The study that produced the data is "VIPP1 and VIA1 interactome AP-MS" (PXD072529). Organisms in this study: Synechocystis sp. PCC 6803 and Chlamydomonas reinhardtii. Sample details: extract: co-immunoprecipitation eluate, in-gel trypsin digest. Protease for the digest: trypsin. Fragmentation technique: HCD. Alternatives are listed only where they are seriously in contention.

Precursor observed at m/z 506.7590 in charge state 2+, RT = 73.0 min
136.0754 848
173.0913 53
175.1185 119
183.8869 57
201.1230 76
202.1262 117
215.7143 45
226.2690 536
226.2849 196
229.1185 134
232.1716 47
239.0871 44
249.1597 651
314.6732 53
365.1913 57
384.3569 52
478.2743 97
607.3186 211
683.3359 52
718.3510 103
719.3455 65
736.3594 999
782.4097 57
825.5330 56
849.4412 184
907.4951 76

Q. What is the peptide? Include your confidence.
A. YIEELW[+3.9949]R - strong

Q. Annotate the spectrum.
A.
ion	m/z
y1	175.1185
y2	365.1913
y3	478.2743
y4	607.3186
y5	736.3594
y6	849.4412
y5-H2O	718.3510
a2	249.1597
immonium Y	136.0754

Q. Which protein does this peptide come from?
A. Ribosomal protein L15 (CHLRE_02g091100v5, A0A2K3E189, Chlamydomonas reinhardtii), residues 34 to 40; the same sequence is also encoded elsewhere (other genes: 1).

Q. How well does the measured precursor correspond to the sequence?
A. The m/z should be 506.7585 in theory, so the error is +0.9 ppm.

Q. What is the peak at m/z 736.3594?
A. m/z 736.3594 is identified as y5, representing the last 5 residues (EELWR), charge 1+.

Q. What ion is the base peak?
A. m/z 736.3594 is y5: the last 5 residues (EELWR), charge 1+.